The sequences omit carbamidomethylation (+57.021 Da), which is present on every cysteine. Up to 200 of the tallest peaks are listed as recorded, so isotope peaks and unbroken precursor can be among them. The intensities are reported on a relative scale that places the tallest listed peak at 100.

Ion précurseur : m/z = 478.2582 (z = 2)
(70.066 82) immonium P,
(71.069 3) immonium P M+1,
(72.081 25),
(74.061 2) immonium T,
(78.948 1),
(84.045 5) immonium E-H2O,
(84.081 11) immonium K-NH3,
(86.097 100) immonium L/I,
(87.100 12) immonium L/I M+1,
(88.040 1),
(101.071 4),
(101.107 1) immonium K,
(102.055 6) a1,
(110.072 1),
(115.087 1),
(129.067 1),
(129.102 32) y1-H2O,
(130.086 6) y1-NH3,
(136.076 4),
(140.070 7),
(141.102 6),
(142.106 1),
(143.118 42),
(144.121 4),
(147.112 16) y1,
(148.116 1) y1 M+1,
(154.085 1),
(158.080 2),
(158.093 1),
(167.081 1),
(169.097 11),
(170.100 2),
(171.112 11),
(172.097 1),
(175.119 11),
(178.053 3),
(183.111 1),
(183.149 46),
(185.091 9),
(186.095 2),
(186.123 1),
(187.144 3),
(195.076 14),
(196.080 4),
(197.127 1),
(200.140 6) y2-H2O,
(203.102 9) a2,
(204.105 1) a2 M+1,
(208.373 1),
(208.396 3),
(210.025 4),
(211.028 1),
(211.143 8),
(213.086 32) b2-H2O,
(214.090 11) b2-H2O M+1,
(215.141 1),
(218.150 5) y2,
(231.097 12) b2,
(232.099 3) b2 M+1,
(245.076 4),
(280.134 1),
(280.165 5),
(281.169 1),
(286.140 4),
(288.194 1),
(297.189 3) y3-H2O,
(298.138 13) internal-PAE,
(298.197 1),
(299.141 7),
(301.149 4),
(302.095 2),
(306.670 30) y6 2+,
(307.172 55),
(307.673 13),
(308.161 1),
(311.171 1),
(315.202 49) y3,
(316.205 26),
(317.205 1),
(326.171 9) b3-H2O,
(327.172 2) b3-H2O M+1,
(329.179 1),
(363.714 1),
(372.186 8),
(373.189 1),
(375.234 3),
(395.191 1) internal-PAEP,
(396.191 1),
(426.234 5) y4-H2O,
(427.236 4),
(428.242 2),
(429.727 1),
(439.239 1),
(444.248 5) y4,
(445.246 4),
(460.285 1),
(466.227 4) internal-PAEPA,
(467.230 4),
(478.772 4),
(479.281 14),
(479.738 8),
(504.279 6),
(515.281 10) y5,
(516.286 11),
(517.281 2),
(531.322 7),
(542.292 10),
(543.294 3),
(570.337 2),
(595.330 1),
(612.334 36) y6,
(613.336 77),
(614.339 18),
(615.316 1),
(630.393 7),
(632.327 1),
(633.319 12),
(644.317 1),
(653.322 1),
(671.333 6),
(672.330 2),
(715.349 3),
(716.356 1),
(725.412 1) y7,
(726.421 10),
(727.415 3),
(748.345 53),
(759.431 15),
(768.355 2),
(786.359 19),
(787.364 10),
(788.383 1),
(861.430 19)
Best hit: ETLPAEPAK (confidence 99%)
Mods: none
Mass error: -0.4 ppm
Explained intensity: 42%
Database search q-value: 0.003
Source protein: Phosphomethylpyrimidine synthase (thiC, A0A9R0P6K7)
Residues: 467-475
Organism: Amycolatopsis mediterranei
Termini: one end was not made by the enzyme
Order not fixed by the main ion series: E1-T2

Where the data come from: Material from Amycolatopsis mediterranei S699 was analysed. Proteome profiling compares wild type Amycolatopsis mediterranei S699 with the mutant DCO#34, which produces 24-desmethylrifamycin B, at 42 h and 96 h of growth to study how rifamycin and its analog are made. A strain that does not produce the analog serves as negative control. Proteins were cut into peptides with trypsin. MS used: Q Exactive.